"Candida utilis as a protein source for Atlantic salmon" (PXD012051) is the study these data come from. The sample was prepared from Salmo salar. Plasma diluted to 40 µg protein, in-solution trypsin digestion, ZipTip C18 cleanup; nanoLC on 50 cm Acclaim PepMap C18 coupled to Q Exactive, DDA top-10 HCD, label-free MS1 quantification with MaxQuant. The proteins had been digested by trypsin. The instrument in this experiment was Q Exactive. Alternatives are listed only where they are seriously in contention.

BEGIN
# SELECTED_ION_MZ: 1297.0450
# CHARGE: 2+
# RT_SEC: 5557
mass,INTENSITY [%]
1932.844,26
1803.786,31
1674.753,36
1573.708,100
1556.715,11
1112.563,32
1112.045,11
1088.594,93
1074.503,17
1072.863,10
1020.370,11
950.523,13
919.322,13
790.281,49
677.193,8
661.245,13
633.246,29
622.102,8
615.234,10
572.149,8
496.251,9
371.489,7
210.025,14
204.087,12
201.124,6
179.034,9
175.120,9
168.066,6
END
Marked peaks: y1+ at 175.120, y4+ at 496.251, y9+ at 1074.503, y13+ at 1573.708, y14+ at 1674.753, y15+ at 1803.786, y16+ at 1932.844, b5+ at 661.245, b6+ at 790.281, b7+ at 919.322, b8+ at 1020.370, a5+ at 633.246
Peptide: FDC(+57.02)THEETPLC(+57.02)EGFLC(+57.02)TYTGR, probability 90%
PTMs: carbamidomethylation on C3, carbamidomethylation on C11 and carbamidomethylation on C16 | Precursor error: +1.3 ppm | Explained intensity: 57% | Cleavages seen: 7 of 20 | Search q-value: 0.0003 | Order not fixed by the main ion series: F1-H5, P9-E12, G13-T17, Y18-G20